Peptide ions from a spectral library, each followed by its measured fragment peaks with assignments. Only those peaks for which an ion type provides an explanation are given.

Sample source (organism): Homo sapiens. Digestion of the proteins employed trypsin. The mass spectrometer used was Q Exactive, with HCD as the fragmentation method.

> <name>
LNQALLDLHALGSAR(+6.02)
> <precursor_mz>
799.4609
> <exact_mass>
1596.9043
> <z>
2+
101.071		46 [immonium Q]
110.072		22 [immonium H]
143.118		31 [int. LG-28]
171.113		27 [int. LG]
181.139		22 [y1]
200.142		19 [a2]
228.135		44 [b2]
243.110		20 [int. NQ]
314.145		23 [int. NQA]
339.166		23 [b3-17]
356.193		30 [b3]
427.226		41 [b4]
509.313		46 [y5]
523.288		20 [b5-17]
540.315		19 [b5]
580.349		42 [y6]
717.408		57 [y7]
830.489		71 [y8]
945.508		74 [y9]
1058.604		100 [y10]
1171.675		34 [y11]
1242.708		55 [y12]
Estimated confidence: secure, 99%

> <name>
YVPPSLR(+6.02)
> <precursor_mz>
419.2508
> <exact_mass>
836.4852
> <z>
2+
136.076		81 [immonium Y]
164.113		1 [y1-17]
173.129		3 [int. SL-28]
181.139		10 [y1]
185.093		2 [int. PS]
195.113		1 [int. PP]
201.124		1 [int. SL]
235.145		64 [a2]
239.658		16 [y4^2]
263.140		8 [b2]
277.197		1 [y2-17]
282.146		1 [int. PPS]
288.184		88 [y5^2]
294.224		2 [y2]
298.177		1 [int. PSL]
381.256		8 [y3]
395.232		2 [int. PPSL]
460.299		1 [y4-18]
461.283		4 [y4-17]
478.309		72 [y4]
557.351		3 [y5-18]
558.336		6 [y5-17]
575.362		100 [y5]
Estimated confidence: probable, 85%
Other contenders: YVPPSIR(+6.02), outside chance, 10%